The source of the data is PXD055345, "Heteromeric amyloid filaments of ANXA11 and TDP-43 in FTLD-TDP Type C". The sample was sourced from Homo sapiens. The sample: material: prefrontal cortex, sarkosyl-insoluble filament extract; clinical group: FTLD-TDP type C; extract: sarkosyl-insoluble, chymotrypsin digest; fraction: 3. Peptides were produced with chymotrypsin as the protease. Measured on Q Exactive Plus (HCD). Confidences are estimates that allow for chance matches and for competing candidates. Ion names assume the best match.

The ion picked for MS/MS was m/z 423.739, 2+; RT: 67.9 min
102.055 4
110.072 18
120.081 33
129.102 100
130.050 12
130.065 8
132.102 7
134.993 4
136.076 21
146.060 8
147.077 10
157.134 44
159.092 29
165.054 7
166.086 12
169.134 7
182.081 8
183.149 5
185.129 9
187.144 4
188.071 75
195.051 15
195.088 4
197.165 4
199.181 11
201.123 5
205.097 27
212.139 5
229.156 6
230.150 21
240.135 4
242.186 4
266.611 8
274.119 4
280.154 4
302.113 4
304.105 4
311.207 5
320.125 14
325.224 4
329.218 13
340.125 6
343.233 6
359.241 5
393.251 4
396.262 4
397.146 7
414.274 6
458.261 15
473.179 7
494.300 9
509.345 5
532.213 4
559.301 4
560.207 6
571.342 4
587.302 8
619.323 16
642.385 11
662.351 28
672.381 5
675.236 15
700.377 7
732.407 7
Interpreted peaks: 205.097 is y1 +W | 320.125 is y2 +D | 662.351 is y5 +KTI | 185.129 is b2 +AL | 414.274 is b4 +KT | 642.385 is b6 +ID | 302.113 is y2-H2O | 396.262 is b4-H2O | 509.345 is b5-H2O | 157.134 is a2 | 325.224 is LKT-H2O internal | 343.233 is LKT internal | 458.261 is KTID internal | 159.092 is immonium W
Best hit: ALKTIDW
Chance of being right: 0.85
Chemical formula: C40H63N9O11; Theoretical neutral mass: 845.4647 Da; Cleavages seen: 4 of 6; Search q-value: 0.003; Protein: ATP synthase peripheral stalk subunit d, mitochondrial (ATP5PD, O75947); Taxon: Homo sapiens; Neutral mass: 845.463 Da; Stretches of unproven order: A1-L2, K3-T4